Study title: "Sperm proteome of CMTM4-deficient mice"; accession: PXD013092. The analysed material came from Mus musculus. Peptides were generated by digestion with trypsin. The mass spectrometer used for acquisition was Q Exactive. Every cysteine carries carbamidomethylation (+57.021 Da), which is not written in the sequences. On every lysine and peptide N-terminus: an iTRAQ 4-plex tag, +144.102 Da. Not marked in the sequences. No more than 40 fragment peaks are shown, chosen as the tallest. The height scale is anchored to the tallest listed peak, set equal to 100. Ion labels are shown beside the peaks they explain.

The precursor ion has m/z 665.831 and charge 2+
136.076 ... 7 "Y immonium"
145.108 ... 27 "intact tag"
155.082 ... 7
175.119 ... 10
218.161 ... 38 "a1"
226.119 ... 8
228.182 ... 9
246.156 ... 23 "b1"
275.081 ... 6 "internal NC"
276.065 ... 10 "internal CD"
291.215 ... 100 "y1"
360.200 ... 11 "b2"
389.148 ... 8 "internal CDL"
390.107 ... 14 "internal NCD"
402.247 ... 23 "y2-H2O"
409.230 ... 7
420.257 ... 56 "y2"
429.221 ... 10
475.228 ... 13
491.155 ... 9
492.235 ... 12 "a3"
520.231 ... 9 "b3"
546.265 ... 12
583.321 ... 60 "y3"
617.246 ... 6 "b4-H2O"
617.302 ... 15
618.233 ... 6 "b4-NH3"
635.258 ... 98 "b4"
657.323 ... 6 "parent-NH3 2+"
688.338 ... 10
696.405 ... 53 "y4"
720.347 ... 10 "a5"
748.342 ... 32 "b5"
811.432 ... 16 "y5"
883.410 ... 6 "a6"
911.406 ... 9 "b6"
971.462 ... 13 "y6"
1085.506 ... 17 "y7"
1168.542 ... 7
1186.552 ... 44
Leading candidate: TNCDLYEK
Estimated probability: 0.99
Chemical formula: C51[13C]6H91N13[15N]2O19S
Backbone bonds with an ion: 7 of 7
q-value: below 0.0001
Protein match: Albumin (Alb, P07724)
Taxon: Mus musculus
Order not fixed by the main ion series: none